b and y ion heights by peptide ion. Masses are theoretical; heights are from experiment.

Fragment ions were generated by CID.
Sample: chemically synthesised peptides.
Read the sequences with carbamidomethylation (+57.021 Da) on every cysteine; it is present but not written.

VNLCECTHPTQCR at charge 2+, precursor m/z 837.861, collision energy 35
• 327.20 — 2 "b3"
• 335.15 — 2 "y2"
• 463.21 — 4 "y3"
• 487.23 — 2 "b4"
• 564.26 — 4 "y4"
• 616.28 — 3 "b5"
• 661.31 — 100 "y5"
• 674.76 — 11 "y10^2"
• 731.31 — 21 "y11^2"
• 788.33 — 7 "y12^2"
• 798.37 — 20 "y6"
• 877.35 — 1 "b7"
• 899.42 — 9 "y7"
• 1014.41 — 37 "b8"
• 1059.45 — 12 "y8"
• 1111.47 — 1 "b9"
• 1188.49 — 9 "y9"
• 1212.51 — 2 "b10"
• 1340.57 — 4 "b11"
• 1348.52 — 5 "y10"
• 1500.60 — 2 "b12"

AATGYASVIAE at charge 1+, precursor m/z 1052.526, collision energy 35
• 464.21 — 5 "b5"
• 518.28 — 6 "y5"
• 535.25 — 13 "b6"
• 589.32 — 5 "y6"
• 622.28 — 6 "b7"
• 721.35 — 52 "b8"
• 752.38 — 3 "y7"
• 809.40 — 3 "y8"
• 834.44 — 100 "b9"
• 905.47 — 79 "b10"
• 910.45 — 10 "y9"

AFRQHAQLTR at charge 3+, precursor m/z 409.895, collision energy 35
• 175.12 — 7 "y1"
• 219.11 — 2 "b2"
• 259.16 — 4 "y4^2"
• 276.17 — 14 "y2"
• 294.68 — 12 "y5^2"
• 320.67 — 75 "b5^2"
• 356.19 — 100 "b6^2"
• 363.21 — 8 "y6^2"
• 375.21 — 7 "b3"
• 389.25 — 69 "y3"
• 420.22 — 27 "b7^2"
• 476.76 — 13 "b8^2"
• 503.27 — 7 "b4"
• 505.29 — 35 "y8^2"
• 517.31 — 86 "y4"
• 527.28 — 6 "b9^2"
• 578.82 — 13 "y9^2"
• 588.35 — 52 "y5"
• 640.33 — 43 "b5"
• 711.37 — 6 "b6"